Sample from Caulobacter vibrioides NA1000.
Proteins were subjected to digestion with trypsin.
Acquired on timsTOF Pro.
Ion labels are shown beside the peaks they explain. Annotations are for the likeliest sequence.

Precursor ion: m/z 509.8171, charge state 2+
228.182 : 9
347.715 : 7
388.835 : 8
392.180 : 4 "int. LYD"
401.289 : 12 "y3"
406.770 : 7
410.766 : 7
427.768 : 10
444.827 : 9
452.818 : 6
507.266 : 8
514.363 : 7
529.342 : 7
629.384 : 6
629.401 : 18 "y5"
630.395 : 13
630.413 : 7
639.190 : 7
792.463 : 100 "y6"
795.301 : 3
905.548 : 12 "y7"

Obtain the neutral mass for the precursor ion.
Taking the proton mass 1.00728 off the m/z and then multiplying by 2 gives 1017.620 Da.

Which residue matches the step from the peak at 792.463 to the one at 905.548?
The peaks are 113.085 apart, matching leucine or isoleucine (L/I) with residue mass 113.084.

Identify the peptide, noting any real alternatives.
LLYDLLLR (confidence 0.99)